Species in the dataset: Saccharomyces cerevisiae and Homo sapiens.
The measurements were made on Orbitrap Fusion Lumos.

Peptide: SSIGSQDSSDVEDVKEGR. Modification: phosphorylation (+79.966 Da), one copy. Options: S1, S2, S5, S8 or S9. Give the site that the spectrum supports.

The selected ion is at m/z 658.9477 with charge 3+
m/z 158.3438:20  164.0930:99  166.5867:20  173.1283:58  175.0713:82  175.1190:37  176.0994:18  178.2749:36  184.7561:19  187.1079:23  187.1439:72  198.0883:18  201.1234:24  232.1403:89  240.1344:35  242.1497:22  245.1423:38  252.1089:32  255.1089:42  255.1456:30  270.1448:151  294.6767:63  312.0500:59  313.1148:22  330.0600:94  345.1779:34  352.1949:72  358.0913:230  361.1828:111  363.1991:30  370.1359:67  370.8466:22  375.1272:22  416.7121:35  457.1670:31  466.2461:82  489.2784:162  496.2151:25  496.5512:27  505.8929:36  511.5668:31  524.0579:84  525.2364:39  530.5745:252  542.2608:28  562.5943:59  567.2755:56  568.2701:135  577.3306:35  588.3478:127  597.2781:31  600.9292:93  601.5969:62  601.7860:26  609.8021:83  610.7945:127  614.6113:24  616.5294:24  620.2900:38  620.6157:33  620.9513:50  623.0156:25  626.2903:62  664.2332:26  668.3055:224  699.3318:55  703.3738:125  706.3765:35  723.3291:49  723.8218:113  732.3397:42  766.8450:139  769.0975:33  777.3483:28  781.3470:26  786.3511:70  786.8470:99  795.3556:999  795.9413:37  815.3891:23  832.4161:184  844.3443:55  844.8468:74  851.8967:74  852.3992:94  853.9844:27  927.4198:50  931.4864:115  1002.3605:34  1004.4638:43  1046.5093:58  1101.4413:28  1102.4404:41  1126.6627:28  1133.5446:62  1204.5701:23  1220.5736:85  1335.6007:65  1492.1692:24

There is a fit between b2 at 175.0713, b4 at 345.1779 and y15++ at 844.3443 and S5, and none between b2 at 175.0713, b4 at 345.1779 and y15++ at 844.3443 and S2. Fits S5, not S8: y11++ at 610.7945, y12++ at 668.3055 and y11 at 1220.5736. Fits S5, not S1: b2 at 175.0713, b4 at 345.1779 and y15++ at 844.3443. It sits on S5: SSIGS(ph)QDSSDVEDVKEGR.

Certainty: 99%
What each peak is: 795.3556 is y15-H3PO4++; 668.3055 is y12++; 832.4161 is y7; 489.2784 is y4; 270.1448 is b3-H2O; 766.8450 is y14-H3PO4++; 588.3478 is y5; 610.7945 is y11++; 703.3738 is y6; 931.4864 is y8; 723.8218 is y13-NH3++; 361.1828 is y3; 600.9292 is y16+++; 232.1403 is y2; 1220.5736 is y11; 175.0713 is b2; 466.2461 is y8++; 844.8468 is y15++ M+1; 1335.6007 is y12; 294.6767 is y5++; 1133.5446 is y10; 626.2903 is prec-H3PO4+++; 173.1283 is int SI-CO; 1046.5093 is y9; 567.2755 is y10++; 844.3443 is y15++; 723.3291 is y13-H2O++; 732.3397 is y13++; 245.1423 is y4++; 175.1190 is y1; 416.7121 is y7++; 345.1779 is b4; 542.2608 is b6-H3PO4; 601.7860 is y11-H2O++; 201.1234 is int SI; 815.3891 is y7-NH3